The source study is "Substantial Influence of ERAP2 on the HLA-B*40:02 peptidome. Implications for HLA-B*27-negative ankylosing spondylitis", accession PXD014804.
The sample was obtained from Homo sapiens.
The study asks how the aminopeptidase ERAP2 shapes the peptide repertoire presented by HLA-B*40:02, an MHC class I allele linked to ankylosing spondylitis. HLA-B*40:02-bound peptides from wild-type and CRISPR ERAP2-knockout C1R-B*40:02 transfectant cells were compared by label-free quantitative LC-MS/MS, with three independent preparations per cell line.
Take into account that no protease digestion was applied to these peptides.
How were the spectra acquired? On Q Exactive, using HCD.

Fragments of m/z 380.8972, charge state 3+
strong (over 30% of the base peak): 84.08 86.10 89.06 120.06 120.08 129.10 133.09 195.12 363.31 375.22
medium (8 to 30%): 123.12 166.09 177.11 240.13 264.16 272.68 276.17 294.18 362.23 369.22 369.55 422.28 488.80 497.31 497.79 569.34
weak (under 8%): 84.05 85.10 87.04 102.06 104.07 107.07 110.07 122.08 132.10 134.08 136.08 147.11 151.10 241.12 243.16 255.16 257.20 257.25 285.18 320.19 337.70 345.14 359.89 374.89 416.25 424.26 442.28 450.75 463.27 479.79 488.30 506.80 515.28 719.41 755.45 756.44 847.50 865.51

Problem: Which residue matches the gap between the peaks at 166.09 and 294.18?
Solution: A gap of 128.09 fits lysine (K), residue mass 128.09.

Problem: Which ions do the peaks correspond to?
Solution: imm K-NH3 at 84.08 | imm F at 120.08 | parent-NH3(3+) at 375.22 | y2 at 294.18 | y1 at 166.09 | y4 at 569.34 | y8-H2O(2+) at 497.79 | b2-H2O at 240.13 | b3-NH3 at 369.22 | y3 at 422.28 | y2-H2O at 276.17 | y8(2+) at 506.80 | imm E at 102.06 | imm E-H2O at 84.05 | y4(2+) at 285.18 | b8-NH3(2+) at 479.79 | y7(2+) at 442.28 | y6 at 755.45 | b7(2+) at 424.26 | b7 at 847.50 | b2-NH3 at 241.12 | b8(2+) at 488.30 | b6 at 719.41 | parent-H2O(3+) at 374.89

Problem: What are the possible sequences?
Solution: KEKSVFKKF
How sure: 99%

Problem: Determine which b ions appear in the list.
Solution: b6, b7 and b8.

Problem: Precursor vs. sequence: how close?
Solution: Calculation gives m/z 380.8974, hence an error of -0.4 ppm.

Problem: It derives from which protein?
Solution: SWI/SNF-related matrix-associated actin-dependent regulator of chromatin subfamily A member 5 (SMARCA5, O60264), residues 292 to 300; number of other genes with the same peptide: 1.